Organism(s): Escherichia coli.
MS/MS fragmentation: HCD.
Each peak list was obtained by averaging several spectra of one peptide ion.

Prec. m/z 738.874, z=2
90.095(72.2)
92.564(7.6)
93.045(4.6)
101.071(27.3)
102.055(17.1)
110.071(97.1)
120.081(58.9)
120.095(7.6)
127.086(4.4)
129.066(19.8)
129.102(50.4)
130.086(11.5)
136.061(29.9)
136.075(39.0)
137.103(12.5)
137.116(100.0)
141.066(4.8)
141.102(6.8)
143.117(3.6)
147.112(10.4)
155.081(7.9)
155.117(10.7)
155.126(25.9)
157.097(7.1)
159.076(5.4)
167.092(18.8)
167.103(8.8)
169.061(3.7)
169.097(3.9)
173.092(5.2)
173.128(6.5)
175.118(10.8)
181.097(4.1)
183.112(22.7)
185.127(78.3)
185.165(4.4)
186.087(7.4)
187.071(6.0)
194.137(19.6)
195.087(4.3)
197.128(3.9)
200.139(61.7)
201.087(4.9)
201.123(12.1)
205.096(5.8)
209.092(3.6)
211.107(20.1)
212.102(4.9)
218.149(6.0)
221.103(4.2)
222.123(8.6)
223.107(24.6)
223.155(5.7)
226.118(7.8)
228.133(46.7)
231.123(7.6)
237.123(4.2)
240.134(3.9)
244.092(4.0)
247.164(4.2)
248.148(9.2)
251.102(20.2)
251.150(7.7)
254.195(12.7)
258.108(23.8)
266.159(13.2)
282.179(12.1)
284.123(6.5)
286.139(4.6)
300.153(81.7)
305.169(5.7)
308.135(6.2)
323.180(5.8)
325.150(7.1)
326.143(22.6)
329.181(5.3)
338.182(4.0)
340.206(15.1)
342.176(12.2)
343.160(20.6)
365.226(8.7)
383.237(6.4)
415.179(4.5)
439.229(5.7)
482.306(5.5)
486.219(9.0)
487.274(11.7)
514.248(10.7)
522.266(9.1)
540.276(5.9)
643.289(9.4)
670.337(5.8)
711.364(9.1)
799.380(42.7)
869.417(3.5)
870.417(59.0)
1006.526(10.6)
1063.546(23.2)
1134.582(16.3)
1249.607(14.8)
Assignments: y2 (300.153) | y1 (185.127) | a2 (200.139) | y8 (870.417) | b2 (228.133) | y7 (799.380) | y10 (1063.546) | b3 (343.160) | b2-NH3 (211.107) | immonium E (102.055) | y11 (1134.582) | y12 (1249.607) | y4 (514.248) | y9 (1006.526) | y5 (643.289) | b3-H2O (325.150) | int GVE (286.139) | y3 (415.179) | int DAG (244.092)
Interpretation: NLDAGK(+8.01)AGVEVDDR(+10.01)
Certainty: 0.99
Mods: a heavy SILAC label on K6 and a heavy SILAC label on R14; Chemical formula: C47[13C]12H99N13[15N]6O24; Calculated mass: 1475.7335 Da; Backbone bonds with an ion: 11 of 13; Species: Escherichia coli